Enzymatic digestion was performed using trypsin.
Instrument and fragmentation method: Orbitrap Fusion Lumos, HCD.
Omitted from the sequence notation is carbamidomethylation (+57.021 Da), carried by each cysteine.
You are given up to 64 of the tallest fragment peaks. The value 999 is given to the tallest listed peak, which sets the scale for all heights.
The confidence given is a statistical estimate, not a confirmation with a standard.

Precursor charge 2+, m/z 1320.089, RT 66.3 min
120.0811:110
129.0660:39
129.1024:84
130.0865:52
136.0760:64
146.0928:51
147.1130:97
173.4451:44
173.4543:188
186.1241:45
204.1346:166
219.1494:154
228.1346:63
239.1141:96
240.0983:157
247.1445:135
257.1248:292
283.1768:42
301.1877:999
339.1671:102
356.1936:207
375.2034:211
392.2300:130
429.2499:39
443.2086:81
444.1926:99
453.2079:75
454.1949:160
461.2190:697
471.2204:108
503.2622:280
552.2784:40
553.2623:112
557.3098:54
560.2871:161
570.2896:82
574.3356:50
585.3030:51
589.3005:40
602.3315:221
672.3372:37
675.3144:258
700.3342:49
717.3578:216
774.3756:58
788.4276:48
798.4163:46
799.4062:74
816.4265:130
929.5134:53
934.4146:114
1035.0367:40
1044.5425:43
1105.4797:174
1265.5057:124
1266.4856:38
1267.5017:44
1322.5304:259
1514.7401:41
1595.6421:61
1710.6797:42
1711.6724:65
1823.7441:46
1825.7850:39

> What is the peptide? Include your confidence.
FVQQVDVLDCLGCGNCVDVCPGK - almost certain, 99%

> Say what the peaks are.
y1 147.1130 | y2 204.1346 | y3 301.1877 | y4 461.2190 | y5 560.2871 | y6 675.3144 | y7 774.3756 | y8 934.4146 | y10 1105.4797 | y11 1265.5057 | y12 1322.5304 | y14 1595.6421 | y15 1710.6797 | y16 1823.7441 | b2 247.1445 | b3 375.2034 | b4 503.2622 | b5 602.3315 | b6 717.3578 | b7 816.4265 | b8 929.5134 | b9 1044.5425 | y1-H2O 129.1024 | y1-NH3 130.0865 | y2-H2O 186.1241 | y3-H2O 283.1768 | y4-H2O 443.2086 | y4-NH3 444.1926 | b5-NH3 585.3030 | b6-NH3 700.3342 | b7-H2O 798.4163 | b7-NH3 799.4062 | a2 219.1494 | a5 574.3356 | a7 788.4276 | internal VQ 228.1346 | internal QQ 257.1248 | internal VQQ 356.1936 | internal QQVD 471.2204 | imm(F) 120.0811 | y15 isotope 1711.6724

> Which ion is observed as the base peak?
You are looking at y3 at m/z 301.1877, which corresponds to the last 3 residues (PGK), charge 1+.

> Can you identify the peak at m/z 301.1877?
At m/z 301.1877 the ion is y3, which denotes the last 3 residues (PGK), charge 1+.

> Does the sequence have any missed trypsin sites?
Zero missed sites.